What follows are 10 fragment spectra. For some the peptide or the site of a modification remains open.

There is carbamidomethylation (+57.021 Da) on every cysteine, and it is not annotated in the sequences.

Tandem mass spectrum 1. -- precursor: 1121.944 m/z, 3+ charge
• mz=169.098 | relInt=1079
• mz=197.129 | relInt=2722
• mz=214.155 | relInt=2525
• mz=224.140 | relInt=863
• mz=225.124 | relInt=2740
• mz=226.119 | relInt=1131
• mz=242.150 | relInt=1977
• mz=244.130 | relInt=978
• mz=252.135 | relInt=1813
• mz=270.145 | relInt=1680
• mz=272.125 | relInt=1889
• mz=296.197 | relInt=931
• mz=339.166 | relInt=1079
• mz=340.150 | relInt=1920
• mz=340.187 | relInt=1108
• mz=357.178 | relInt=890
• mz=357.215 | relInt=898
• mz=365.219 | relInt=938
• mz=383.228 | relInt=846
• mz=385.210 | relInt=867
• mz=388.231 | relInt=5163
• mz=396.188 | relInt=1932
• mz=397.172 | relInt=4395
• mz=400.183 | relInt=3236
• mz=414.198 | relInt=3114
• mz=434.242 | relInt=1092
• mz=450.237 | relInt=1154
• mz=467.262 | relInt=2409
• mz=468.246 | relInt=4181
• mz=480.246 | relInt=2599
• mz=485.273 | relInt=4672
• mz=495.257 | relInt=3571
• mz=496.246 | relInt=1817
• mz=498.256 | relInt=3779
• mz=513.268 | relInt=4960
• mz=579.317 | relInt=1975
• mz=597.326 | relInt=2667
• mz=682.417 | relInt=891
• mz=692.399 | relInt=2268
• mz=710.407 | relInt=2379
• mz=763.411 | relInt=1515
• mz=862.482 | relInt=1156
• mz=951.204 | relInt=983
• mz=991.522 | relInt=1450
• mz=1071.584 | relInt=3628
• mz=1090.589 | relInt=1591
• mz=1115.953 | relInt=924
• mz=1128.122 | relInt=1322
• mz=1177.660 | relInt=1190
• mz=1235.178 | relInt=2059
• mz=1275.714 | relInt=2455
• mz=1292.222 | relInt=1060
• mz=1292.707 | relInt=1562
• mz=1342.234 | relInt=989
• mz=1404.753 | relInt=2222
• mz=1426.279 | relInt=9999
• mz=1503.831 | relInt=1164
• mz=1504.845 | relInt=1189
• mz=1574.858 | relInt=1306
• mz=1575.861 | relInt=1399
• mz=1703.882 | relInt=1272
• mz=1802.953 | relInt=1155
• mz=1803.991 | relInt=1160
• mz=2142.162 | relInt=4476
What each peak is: 388.231 -> y4 | 252.135 -> y5^2 +D | 763.411 -> y7 +FL | 862.482 -> y8 +V | 991.522 -> y9 +E | 1090.589 -> y10 +V | 1275.714 -> y12 +GK | 1404.753 -> y13 +E | 1503.831 -> y14 +V | 1574.858 -> y15 +A | 1802.953 -> y17 +VE | 2142.162 -> y20 +PEI | 1071.584 -> y20^2 | 1128.122 -> y21^2 +L | 1177.660 -> y22^2 +V | 1235.178 -> y23^2 +D | 1342.234 -> y25^2 +TI | 1426.279 -> y27^2 +PA | 242.150 -> b2 +QL | 357.178 -> b3 +D | 414.198 -> b4 +G | 513.268 -> b5 +V | 224.140 -> b2-H2O | 225.124 -> b2-NH3 | 339.166 -> b3-H2O | 340.150 -> b3-NH3 | 396.188 -> b4-H2O | 397.172 -> b4-NH3 | 495.257 -> b5-H2O | 496.246 -> b5-NH3 | 1292.707 -> b25-NH3^2 | 214.155 -> a2 | 485.273 -> a5 | 169.098 -> int PA | 197.129 -> int VP | 270.145 -> int PAT | 272.125 -> int DGV | 340.187 -> int LPE | 357.215 -> int KVE | 383.228 -> int PATI | 385.210 -> int LDGV | 498.256 -> int PATID | 597.326 -> int PATIDV | 1504.845 -> y14 isotope | 1575.861 -> y15 isotope
Proposed peptide: QLDGVPATIDVLPEIVEAVEGKVEVFLDGGVR
Certainty: 99%
Elemental formula: C151H247N37O49

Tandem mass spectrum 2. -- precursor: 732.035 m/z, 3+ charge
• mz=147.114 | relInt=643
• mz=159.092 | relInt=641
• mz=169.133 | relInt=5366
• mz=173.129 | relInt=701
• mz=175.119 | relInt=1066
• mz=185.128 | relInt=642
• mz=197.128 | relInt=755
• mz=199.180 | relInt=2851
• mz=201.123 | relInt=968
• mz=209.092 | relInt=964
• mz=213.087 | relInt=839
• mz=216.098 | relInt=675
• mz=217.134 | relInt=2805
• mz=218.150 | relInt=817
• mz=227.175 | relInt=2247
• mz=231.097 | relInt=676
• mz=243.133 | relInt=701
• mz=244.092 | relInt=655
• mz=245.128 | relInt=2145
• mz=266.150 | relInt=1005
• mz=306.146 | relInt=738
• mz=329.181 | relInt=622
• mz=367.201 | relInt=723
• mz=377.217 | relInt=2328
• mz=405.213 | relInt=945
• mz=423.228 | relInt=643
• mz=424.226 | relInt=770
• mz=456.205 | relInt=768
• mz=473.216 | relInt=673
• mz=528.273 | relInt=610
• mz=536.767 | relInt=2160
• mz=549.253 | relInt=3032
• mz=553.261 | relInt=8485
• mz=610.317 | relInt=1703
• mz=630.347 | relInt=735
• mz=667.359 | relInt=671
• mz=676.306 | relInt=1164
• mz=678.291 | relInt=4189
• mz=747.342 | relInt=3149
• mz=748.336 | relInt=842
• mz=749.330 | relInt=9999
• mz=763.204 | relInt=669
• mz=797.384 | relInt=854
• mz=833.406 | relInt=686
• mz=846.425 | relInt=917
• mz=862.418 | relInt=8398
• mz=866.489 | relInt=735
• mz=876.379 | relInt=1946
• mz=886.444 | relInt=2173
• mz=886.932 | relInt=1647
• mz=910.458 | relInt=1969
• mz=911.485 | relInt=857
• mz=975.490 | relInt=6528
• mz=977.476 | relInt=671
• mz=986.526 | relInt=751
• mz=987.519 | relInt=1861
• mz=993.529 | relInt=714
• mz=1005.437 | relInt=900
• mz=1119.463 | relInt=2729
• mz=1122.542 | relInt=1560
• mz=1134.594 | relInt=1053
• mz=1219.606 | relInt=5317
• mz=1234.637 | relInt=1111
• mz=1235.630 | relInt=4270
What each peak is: 147.114 -> y1 +K | 218.150 -> y2 +A | 549.253 -> y5 +SDE | 678.291 -> y6 +E | 749.330 -> y7 +A | 862.418 -> y8 +L | 610.317 -> y11^2 +PFL | 886.444 -> y17^2 | 423.228 -> b4 | 975.490 -> b10 | 1219.606 -> b12 +PF | 201.123 -> y2-NH3 | 329.181 -> y3-H2O | 209.092 -> b2-H2O | 306.146 -> b3-H2O | 405.213 -> b4-H2O | 266.150 -> int PPA | 367.201 -> int PPAT | 553.261 -> int PPATAD
Proposed peptide: EPPVPPATADPFLLAESDEAK
Certainty: 90%
Elemental formula: C99H152N22O34

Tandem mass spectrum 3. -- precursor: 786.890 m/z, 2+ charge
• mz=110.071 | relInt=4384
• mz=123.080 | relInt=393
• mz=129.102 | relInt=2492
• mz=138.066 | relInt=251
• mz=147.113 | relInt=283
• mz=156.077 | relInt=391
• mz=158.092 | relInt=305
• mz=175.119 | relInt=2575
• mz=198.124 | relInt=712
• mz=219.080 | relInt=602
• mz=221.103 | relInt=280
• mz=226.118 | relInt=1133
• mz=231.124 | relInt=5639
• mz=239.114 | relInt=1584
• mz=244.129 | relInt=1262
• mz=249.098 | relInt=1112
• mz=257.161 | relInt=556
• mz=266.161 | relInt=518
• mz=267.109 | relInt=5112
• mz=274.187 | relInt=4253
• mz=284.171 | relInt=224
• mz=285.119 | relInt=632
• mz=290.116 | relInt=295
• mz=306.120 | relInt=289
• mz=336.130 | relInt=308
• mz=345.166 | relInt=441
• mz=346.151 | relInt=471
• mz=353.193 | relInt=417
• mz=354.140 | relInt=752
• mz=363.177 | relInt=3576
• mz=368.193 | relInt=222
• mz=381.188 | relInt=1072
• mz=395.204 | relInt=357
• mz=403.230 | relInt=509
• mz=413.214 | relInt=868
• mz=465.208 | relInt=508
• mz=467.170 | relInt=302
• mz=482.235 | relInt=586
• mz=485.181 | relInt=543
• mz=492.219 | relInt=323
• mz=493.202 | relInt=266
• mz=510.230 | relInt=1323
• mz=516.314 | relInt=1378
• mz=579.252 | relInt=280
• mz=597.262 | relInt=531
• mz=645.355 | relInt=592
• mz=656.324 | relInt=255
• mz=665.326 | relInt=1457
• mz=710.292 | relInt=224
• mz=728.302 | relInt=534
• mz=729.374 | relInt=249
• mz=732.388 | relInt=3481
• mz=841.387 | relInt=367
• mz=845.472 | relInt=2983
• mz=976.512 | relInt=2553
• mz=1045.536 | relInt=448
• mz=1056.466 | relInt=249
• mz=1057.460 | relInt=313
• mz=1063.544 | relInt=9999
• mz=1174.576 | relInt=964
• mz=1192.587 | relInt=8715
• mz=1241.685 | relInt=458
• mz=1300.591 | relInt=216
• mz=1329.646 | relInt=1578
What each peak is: 175.119 -> y1 +R | 274.187 -> y2 +V | 403.230 -> y3 +E | 516.314 -> y4 +L | 645.355 -> y5 +E | 732.388 -> y6 +S | 845.472 -> y7 +I | 976.512 -> y8 +M | 1063.544 -> y9 +S | 1192.587 -> y10 +E | 1329.646 -> y11 +H | 665.326 -> y11^2 | 729.374 -> y12^2 +K | 244.129 -> b2 +N[+0.9840]K | 381.188 -> b3 +H | 510.230 -> b4 +E | 597.262 -> b5 +S | 728.302 -> b6 +M | 841.387 -> b7 +I | 1057.460 -> b9 +SE | 158.092 -> y1-NH3 | 257.161 -> y2-NH3 | 1045.536 -> y9-H2O | 1174.576 -> y10-H2O | 656.324 -> y11-H2O^2 | 226.118 -> b2-H2O | 363.177 -> b3-H2O | 492.219 -> b4-H2O | 493.202 -> b4-NH3 | 579.252 -> b5-H2O | 710.292 -> b6-H2O | 353.193 -> a3 | 482.235 -> a4 | 219.080 -> int SM | 239.114 -> int HE-CO | 249.098 -> int HE-H2O | 266.161 -> int KH | 267.109 -> int HE | 336.130 -> int HES-H2O | 354.140 -> int HES | 395.204 -> int KHE | 485.181 -> int HESM | 110.071 -> H immonium
Proposed peptide: N[+0.9840]KHESMISELEVR
Certainty: 99%
Elemental formula: C65H109N19O24S

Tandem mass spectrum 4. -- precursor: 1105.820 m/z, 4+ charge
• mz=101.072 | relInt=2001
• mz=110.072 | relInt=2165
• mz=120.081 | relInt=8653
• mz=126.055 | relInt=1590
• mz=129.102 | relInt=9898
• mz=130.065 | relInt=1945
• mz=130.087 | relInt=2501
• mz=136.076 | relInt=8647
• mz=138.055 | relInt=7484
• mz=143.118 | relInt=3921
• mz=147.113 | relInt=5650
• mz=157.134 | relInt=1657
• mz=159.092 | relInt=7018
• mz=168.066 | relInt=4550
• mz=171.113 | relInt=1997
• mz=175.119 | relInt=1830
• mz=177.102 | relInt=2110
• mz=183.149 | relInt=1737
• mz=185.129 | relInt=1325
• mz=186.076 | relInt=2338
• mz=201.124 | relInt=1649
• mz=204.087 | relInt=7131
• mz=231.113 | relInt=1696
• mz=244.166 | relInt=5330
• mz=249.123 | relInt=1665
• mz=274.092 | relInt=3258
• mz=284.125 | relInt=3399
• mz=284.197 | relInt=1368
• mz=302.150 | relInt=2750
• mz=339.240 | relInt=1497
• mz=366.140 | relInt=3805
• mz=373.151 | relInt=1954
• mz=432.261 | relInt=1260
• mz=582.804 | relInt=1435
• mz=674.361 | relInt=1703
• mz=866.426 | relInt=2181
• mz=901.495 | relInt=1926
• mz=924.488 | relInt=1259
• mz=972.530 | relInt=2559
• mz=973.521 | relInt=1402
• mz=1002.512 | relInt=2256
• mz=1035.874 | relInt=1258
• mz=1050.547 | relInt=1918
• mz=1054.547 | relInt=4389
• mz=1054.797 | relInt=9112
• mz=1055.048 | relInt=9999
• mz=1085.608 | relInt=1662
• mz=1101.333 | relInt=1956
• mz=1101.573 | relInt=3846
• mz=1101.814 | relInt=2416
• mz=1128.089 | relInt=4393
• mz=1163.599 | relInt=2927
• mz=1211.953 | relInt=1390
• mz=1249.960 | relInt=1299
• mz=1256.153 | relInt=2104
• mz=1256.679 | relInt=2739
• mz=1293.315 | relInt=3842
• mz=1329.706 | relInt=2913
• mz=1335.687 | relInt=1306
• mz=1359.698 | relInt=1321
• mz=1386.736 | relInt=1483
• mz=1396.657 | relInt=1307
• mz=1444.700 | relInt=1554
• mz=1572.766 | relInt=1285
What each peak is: 147.113 -> y1 +K | 432.261 -> y3 +WV | 674.361 -> y5 +NQ | 901.495 -> y7 +NI | 972.530 -> y8 +A | 1085.608 -> y9 +L | 1444.700 -> y12 +EDD | 1572.766 -> y13 +Q | 1128.089 -> y20^2 | 1256.153 -> y23^2 +GAK | 1329.706 -> y24^2 +F | 924.488 -> y25^3 +L | 1249.960 -> y33^3 | 1335.687 -> y35^3 +KE | 1054.547 -> y37^4 +PI | 302.150 -> b3 +GFP | 129.102 -> y1-H2O | 130.087 -> y1-NH3 | 177.102 -> a2 | 339.240 -> int PIK | 101.072 -> Q immonium | 120.081 -> F immonium | 159.092 -> W immonium | 1054.797 -> y37^4 isotope | 1055.048 -> y37^4 2nd isotope
Proposed peptide: GFPIKEDFLEQSEQLFGAKPVSLTGKQEDDLANINQWVK isolated at M+1
Certainty: 80%
Competing matches: something unlisted, probability 20%

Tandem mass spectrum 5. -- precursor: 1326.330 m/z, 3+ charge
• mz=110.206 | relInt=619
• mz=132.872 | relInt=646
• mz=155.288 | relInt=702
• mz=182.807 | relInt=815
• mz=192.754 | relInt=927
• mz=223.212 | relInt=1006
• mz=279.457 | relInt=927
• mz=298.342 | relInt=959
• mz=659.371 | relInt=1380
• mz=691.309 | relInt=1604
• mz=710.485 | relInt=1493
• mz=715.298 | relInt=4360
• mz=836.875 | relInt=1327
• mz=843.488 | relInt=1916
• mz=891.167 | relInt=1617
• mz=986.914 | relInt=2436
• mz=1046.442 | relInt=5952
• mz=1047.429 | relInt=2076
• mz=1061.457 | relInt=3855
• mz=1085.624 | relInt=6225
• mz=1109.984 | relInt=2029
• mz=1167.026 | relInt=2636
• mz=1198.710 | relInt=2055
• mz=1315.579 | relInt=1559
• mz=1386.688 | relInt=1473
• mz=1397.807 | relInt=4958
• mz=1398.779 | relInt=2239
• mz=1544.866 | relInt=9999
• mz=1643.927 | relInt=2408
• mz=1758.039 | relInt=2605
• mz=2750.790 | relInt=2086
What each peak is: 659.371 -> y5 | 843.488 -> y7 +LA | 1085.624 -> y9 +LE | 1198.710 -> y10 +L | 1397.807 -> y13 +AGA | 1544.866 -> y14 +F | 1643.927 -> y15 +V | 1061.457 -> b19^2
Proposed peptide: MIVM[+15.9949]ASHMQEQEVGDGTNFVLVFAGALLELAEELLR
Certainty: 30%
Competing matches: MIVMASHM[+15.9949]QEQEVGDGTNFVLVFAGALLELAEELLR, probability 20%; M[+15.9949]IVMASHMQEQEVGDGTNFVLVFAGALLELAEELLR, probability 10%; something unlisted, probability 40%
These differ only in where the modification sits.

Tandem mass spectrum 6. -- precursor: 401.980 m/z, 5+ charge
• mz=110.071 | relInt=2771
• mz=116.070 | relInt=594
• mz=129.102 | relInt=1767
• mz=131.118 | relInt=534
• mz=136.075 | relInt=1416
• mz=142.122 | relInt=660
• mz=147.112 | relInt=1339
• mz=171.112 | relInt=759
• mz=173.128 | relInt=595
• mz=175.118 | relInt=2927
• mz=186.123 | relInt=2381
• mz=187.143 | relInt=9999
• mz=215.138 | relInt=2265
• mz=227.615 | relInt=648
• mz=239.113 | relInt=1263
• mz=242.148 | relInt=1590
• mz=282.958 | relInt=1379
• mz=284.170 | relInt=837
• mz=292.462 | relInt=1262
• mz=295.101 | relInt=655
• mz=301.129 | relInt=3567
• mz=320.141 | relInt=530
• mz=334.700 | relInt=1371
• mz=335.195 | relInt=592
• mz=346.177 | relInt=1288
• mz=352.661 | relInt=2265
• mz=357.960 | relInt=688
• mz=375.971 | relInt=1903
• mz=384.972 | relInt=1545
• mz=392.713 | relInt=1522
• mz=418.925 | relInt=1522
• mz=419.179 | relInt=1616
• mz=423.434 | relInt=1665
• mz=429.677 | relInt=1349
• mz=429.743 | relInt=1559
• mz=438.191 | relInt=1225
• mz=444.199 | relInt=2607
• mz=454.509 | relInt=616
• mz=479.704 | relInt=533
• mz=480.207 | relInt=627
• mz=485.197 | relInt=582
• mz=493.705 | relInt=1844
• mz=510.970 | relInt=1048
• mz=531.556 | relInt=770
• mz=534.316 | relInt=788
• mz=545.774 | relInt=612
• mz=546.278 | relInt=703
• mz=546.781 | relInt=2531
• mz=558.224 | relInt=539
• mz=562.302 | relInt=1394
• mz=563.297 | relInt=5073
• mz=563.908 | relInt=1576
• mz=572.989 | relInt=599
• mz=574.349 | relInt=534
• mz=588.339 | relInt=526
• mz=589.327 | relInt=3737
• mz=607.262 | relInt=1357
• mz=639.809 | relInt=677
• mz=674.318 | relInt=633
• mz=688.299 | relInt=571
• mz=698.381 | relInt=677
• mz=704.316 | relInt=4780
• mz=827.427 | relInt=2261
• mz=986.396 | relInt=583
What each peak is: 147.112 -> y1 +K | 284.170 -> y2 +H | 444.199 -> y3 +C | 607.262 -> y4 +Y | 704.316 -> y5 +P | 352.661 -> y5^2 | 215.138 -> b2 +TL | 129.102 -> y1-H2O | 187.143 -> a2 | 110.071 -> H immonium | 136.075 -> Y immonium
Proposed peptide: TLTPGGHAEHDGQ[+0.9840]PYCHK
Certainty: 75%
Competing matches: TLTPGGHAEHDGQPYCHK isolated at M+1, probability 10%
A deamidated peptide is hard to tell from a heavier isotope of the unmodified one.

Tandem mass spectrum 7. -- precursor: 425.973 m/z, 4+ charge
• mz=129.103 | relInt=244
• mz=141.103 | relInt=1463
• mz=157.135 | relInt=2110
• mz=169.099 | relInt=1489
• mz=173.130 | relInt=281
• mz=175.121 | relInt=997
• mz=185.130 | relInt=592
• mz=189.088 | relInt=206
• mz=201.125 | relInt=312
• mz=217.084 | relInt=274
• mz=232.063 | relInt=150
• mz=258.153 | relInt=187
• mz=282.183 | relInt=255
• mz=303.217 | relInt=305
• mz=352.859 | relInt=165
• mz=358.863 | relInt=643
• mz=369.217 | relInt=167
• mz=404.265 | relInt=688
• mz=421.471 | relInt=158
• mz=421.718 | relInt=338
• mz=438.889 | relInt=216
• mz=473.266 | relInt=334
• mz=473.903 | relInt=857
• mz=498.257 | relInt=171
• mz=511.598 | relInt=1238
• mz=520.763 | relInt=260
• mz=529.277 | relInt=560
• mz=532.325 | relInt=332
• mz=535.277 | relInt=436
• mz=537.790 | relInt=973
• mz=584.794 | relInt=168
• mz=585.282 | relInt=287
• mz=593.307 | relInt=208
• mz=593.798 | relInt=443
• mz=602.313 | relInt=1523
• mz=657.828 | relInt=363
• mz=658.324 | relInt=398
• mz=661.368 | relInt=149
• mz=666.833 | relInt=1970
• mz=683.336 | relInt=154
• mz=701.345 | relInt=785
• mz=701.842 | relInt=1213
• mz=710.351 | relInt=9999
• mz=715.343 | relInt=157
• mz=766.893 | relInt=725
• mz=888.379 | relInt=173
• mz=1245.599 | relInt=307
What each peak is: 175.121 -> y1 +R | 303.217 -> y2 +K | 404.265 -> y3 +T | 532.325 -> y4 +Q | 661.368 -> y5 +E | 473.266 -> y7^2 +RQ | 537.790 -> y8^2 +E | 358.863 -> y8^3 | 602.313 -> y9^2 +E | 666.833 -> y10^2 +E | 710.351 -> y11^2 +S | 473.903 -> y11^3 | 766.893 -> y12^2 +L | 511.598 -> y12^3 | 535.277 -> y13^3 +A | 169.099 -> b2 +PA | 282.183 -> b3 +L | 369.217 -> b4 +S | 498.257 -> b5 +E | 520.763 -> b9^2 | 585.282 -> b10^2 +E | 258.153 -> y4-NH3^2 | 529.277 -> y8-NH3^2 | 593.307 -> y9-H2O^2 | 593.798 -> y9-NH3^2 | 657.828 -> y10-H2O^2 | 658.324 -> y10-NH3^2 | 701.345 -> y11-H2O^2 | 701.842 -> y11-NH3^2 | 141.103 -> a2 | 421.471 -> prec-H2O^4 | 421.718 -> prec-NH3^4 | 157.135 -> int AL-CO | 173.130 -> int LS-CO | 185.130 -> int AL | 189.088 -> int SE-CO | 201.125 -> int LS | 217.084 -> int SE
Proposed peptide: PALSEEERQEQTKR
Certainty: 99%
Elemental formula: C69H117N23O27

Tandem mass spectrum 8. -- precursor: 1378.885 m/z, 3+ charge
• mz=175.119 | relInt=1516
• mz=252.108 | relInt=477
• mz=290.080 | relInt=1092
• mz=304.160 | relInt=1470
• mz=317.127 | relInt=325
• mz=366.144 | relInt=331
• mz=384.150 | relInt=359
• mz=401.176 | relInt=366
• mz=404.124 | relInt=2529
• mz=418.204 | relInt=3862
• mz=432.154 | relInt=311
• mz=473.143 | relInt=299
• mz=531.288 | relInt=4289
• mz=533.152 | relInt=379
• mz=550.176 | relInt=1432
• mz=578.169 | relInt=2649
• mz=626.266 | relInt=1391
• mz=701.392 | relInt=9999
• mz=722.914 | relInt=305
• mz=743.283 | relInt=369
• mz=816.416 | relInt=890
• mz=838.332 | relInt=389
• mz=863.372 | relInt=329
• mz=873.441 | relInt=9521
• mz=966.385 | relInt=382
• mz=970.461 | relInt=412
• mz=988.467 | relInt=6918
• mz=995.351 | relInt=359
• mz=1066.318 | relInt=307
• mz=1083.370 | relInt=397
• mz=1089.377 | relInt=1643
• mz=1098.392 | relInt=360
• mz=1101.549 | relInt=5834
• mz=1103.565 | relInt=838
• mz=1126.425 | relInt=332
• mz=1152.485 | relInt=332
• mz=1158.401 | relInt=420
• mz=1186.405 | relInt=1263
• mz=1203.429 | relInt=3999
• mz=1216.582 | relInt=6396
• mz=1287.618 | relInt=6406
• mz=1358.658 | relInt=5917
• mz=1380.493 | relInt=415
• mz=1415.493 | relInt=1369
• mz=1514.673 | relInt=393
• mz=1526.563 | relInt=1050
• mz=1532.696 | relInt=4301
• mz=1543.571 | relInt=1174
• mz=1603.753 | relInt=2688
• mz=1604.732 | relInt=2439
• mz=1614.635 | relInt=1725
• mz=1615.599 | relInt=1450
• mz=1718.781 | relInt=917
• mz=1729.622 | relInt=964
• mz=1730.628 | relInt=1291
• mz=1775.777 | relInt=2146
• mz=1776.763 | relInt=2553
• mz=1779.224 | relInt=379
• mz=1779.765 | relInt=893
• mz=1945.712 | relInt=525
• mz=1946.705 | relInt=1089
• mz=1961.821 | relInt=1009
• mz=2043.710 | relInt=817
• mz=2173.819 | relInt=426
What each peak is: 175.119 -> y1 +R | 304.160 -> y2 +E | 418.204 -> y3 +N | 531.288 -> y4 +L | 701.392 -> y6 +GI | 816.416 -> y7 +D | 873.441 -> y8 +G | 988.467 -> y9 +D | 1101.549 -> y10 +I | 1216.582 -> y11 +D | 1287.618 -> y12 +A | 1358.658 -> y13 +A | 401.176 -> y3-NH3 | 970.461 -> y9-H2O | 1415.493 -> b25-H2O^2 | 290.080 -> a2 | 404.124 -> a3 | 252.108 -> int NH | 626.266 -> int PYNHN
Proposed peptide: [+42.0106]-CDNCPYNHNPDQADTDNNGEGDACAADIDGDGILNER
Certainty: 90%
Elemental formula: C161H240N52O71S3

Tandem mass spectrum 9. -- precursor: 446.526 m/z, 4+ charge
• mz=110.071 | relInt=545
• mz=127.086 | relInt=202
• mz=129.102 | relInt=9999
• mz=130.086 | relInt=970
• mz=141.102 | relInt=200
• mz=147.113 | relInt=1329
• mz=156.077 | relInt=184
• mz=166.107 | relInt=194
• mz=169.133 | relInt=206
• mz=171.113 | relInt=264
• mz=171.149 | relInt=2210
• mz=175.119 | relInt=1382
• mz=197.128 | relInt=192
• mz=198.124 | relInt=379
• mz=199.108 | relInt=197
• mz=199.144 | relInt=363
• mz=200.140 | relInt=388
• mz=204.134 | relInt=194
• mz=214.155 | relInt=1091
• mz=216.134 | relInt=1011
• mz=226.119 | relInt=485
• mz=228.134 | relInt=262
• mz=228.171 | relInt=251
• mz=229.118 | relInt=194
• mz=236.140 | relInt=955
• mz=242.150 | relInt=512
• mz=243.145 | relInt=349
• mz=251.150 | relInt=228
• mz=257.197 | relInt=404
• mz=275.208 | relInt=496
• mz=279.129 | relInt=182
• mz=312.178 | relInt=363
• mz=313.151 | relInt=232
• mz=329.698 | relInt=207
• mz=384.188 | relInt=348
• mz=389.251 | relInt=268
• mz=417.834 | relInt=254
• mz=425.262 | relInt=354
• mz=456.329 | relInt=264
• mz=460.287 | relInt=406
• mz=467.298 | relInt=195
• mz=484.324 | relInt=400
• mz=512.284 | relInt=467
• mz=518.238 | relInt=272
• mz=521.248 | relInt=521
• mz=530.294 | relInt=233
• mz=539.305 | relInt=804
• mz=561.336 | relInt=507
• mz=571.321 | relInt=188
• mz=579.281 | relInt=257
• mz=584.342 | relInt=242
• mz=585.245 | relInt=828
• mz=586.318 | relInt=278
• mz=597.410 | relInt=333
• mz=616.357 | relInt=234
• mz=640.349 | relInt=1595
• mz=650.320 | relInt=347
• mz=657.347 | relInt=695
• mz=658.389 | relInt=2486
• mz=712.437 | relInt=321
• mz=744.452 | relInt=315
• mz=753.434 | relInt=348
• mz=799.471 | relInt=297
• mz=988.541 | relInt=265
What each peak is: 147.113 -> y1 +K | 275.208 -> y2 +K | 389.251 -> y3 +N | 460.287 -> y4 +A | 561.336 -> y5 +T | 658.389 -> y6 +P | 329.698 -> y6^2 | 988.541 -> y9 +DSK | 199.144 -> b2 +VV | 228.171 -> b4^2 +KK | 129.102 -> y1-H2O | 130.086 -> y1-NH3 | 257.197 -> y2-H2O | 171.149 -> a2 | 384.188 -> int PTAN | 484.324 -> int KKNI | 512.284 -> int PTANK
Proposed peptide: VVKKNILDSKPTANKK
Certainty: 99%
Elemental formula: C79H143N23O23

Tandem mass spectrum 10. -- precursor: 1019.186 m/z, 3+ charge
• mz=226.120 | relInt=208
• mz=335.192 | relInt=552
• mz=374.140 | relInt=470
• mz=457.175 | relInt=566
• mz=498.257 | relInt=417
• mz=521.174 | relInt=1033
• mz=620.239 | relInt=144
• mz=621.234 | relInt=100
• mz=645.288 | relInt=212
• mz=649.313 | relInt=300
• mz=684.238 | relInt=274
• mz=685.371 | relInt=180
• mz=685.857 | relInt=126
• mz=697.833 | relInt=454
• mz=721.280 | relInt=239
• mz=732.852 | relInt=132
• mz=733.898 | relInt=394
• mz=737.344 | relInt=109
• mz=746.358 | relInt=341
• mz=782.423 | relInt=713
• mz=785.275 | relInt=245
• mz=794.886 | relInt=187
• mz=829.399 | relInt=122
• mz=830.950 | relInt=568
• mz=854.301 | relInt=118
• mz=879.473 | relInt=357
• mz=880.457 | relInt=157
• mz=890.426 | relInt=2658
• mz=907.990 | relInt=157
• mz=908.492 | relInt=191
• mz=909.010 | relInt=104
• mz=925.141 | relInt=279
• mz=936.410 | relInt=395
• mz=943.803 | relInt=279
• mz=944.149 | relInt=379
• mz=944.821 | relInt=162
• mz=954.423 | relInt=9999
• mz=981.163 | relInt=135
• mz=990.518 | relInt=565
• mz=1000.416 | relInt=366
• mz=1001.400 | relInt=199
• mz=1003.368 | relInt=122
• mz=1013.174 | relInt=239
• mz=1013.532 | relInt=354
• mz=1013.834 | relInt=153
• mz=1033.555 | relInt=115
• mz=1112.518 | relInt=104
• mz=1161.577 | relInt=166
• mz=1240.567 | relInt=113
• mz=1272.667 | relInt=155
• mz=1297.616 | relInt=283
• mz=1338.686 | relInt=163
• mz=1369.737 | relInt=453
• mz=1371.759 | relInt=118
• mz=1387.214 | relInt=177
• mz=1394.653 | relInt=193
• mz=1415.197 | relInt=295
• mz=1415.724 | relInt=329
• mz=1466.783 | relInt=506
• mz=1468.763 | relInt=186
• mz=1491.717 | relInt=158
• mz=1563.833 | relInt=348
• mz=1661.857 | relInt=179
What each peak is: 990.518 -> y10 | 1272.667 -> y13 +PGK | 1369.737 -> y14 +P | 685.371 -> y14^2 | 1466.783 -> y15 +P | 733.898 -> y15^2 | 1563.833 -> y16 +P | 782.423 -> y16^2 | 830.950 -> y17^2 +P | 879.473 -> y18^2 +P | 907.990 -> y19^2 +G | 1161.577 -> y24^2 | 1415.197 -> y29^2 | 226.120 -> b2 +PQ | 1112.518 -> b11 | 1240.567 -> b12 +Q | 1297.616 -> b13 +G | 649.313 -> b13^2 | 1394.653 -> b14 +P | 697.833 -> b14^2 | 1491.717 -> b15 +P | 746.358 -> b15^2 | 794.886 -> b16^2 +P | 829.399 -> b9-H2O | 737.344 -> b15-H2O^2 | 1013.174 -> prec-NH3^3 | 908.492 -> y19^2 isotope
Proposed peptide: PQGPPQQGGHQQGPPPPPPGKPQGPPPQGGR isolated at M+1
Certainty: 90%
Elemental formula: C134H204N44O39

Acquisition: The sample analysed here came from Homo sapiens. Enzyme used for proteolysis: trypsin. Frag. method: HCD.